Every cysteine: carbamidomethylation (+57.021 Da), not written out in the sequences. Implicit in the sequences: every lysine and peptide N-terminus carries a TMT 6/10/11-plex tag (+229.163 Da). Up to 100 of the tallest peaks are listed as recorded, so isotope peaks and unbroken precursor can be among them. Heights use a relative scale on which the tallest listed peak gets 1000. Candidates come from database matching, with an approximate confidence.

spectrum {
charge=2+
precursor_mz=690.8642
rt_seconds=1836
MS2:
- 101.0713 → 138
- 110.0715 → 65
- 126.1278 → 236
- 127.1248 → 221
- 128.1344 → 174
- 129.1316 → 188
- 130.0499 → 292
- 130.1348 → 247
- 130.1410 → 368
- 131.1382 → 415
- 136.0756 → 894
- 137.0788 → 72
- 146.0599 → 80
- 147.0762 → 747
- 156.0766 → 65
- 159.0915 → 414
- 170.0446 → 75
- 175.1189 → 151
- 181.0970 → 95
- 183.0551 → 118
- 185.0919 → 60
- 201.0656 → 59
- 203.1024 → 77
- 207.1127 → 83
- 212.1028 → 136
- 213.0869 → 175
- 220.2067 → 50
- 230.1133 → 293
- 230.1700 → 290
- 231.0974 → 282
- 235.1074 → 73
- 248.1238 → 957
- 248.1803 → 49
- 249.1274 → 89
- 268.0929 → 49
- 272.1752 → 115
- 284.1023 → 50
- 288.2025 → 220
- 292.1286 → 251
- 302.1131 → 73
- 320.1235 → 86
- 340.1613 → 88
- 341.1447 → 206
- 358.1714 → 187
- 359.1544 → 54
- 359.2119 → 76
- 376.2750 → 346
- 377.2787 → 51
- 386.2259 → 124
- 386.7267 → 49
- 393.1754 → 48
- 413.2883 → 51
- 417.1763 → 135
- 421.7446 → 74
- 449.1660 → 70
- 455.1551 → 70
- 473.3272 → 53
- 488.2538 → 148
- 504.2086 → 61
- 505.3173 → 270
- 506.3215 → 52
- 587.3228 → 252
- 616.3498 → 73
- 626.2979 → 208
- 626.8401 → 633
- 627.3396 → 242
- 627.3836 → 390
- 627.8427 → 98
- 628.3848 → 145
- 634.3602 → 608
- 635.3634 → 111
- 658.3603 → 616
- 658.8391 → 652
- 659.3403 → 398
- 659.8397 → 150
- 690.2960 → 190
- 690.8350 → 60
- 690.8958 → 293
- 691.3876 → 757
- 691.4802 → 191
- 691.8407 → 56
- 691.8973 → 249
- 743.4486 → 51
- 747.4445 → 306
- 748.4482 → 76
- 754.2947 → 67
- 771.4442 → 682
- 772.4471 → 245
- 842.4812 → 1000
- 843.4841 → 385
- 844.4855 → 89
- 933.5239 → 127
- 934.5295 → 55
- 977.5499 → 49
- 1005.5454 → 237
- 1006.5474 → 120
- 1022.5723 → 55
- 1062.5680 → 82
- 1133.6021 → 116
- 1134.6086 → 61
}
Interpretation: EEVALAYQTQ
Confidence in the match: 0.99
PTMs: only the fixed ones; Calculated monoisotopic mass: 1379.7136 Da; Error: +0.2 ppm; Intensity explained: 50%; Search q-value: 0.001; From protein: ABC transporter ATP-binding protein (DQK91_11300, A0A6P1ZG60); Protein positions: 240-249; Residues the ladder does not order: none
Peak assignments: 147.08 y1, 248.12 y2, 359.21 b1, 488.25 b2, 587.32 b3, 658.36 b4, 771.44 b5, 842.48 b6, 1005.55 b7, 1133.60 b8, 230.11 y2-18, 231.10 y2-17, 358.17 y3-18, 359.15 y3-17, 743.45 a5, 977.55 a7, 207.11 int. AY-28, 235.11 int. AY, 292.13 int. YQ, 393.18 int. YQT, 101.07 Imm-Q, 136.08 Imm-Y, 230.17 cleaved tag, 126.13 reporter, 127.12 reporter, 128.13 reporter, 129.13 reporter, 130.13 reporter, 130.14 reporter, 131.14 reporter, 137.08 Imm-Y 13C, 249.13 y2 13C, 772.45 b5 13C, 843.48 b6 13C, 844.49 b6 13C2, 1006.55 b7 13C, 1134.61 b8 13C

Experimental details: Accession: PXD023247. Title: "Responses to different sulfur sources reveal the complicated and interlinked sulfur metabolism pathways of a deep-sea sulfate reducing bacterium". Taxon: Oceanidesulfovibrio marinus. Experimental condition: run type: fraction series; strain: CS1; material: cells. The sample was digested using trypsin. How were the spectra acquired? On Q Exactive Plus, using HCD.